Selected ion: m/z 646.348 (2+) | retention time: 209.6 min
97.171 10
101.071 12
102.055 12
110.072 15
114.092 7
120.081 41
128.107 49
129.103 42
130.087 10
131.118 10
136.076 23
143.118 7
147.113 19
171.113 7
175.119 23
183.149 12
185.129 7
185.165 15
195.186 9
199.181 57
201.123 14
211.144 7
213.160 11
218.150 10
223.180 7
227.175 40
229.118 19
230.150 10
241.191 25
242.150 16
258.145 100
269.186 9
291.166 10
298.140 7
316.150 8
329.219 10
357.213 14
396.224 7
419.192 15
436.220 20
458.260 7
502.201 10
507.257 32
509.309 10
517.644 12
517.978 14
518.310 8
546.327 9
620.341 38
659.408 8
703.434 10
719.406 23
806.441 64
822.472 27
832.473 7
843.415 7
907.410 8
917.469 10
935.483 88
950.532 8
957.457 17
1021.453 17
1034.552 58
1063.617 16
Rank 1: SGIVESVLAW[Dioxidation]AK, strong
Elemental formula: C58H94N14O19
Theoretical neutral mass: 1290.6820 Da
Explained intensity: 54%
Protein's organism: Drosophila melanogaster
Order taken from the database: S1-I3
Peak annotations:
  102.055 E immonium
  129.103 y1-H2O
  130.087 y1-NH3
  143.118 internal GI-CO
  147.113 y1
  171.113 internal GI
  185.129 internal LA
  185.165 internal IV-CO
  201.123 y2-NH3
  213.160 internal IV
  218.150 y2
  229.118 internal VE
  230.150 a3
  258.145 b3
  298.140 internal VES-H2O
  316.150 internal VES
  329.219 a4
  357.213 b4
  419.192 y3-NH3
  436.220 y3
  507.257 y4
  620.341 y5
  719.406 y6
  806.441 y7
  917.469 y8-H2O
  935.483 y8
  1034.552 y9

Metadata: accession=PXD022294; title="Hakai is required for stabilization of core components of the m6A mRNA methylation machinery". The sample was sourced from Drosophila melanogaster. Experimental condition: strain: S2R+; material: cells; genotype: control knockdown (lacZ dsRNA). The proteins had been digested by trypsin. Instrument: Q Exactive Plus (fragmentation by HCD).